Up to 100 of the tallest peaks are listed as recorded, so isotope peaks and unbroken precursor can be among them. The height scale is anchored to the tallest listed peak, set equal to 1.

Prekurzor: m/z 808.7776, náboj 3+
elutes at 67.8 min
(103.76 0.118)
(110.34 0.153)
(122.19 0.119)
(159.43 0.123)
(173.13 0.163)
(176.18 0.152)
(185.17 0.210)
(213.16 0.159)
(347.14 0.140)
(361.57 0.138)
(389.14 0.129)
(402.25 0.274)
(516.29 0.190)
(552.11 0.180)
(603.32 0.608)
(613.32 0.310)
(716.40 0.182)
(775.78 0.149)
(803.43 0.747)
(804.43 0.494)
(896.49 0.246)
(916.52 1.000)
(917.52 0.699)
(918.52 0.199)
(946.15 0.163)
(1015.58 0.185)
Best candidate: VISGQQPSISALNNVLSLSNGIGR
Probability correct: 0.90
Lower-ranked matches: none in contention
Mods: none; Precursor error: -0.9 ppm; Share of listed intensity explained: 66%; Bonds covered: 9 of 23; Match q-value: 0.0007; Protein match: Membrane protein (CD630_14710, Q18BZ0); Residues: 388-411; Protein's organism: Clostridioides difficile; Precursor neutral mass: 2423.311 Da
Fragment annotation: 402.25 (y4), 516.29 (y5), 603.32 (y6), 716.40 (y7), 803.43 (y8), 916.52 (y9), 1015.58 (y10), 213.16 (b2), 613.32 (b6), 185.17 (a2), 917.52 (y9+i), 918.52 (y9+2i)

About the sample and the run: Source species: Clostridioides difficile 630. The study follows the proteome of Clostridioides difficile 630Δerm adapting to a sublethal dose of the antimicrobial peptide nisin. Cultures in three biological replicates were sampled before treatment and 90 and 180 min after nisin addition. Cytosolic and membrane-enriched fractions were analysed separately by gel-based LC-MS/MS. Sample details: strain: 630Δerm; genotype: wild type; material: cells; medium: brain heart infusion; treatment: none (control, before nisin); time: 0 min; extract: membrane fraction; method: Q Exactive, top10 DDA. Digested with trypsin. The spectra were recorded with HCD fragmentation.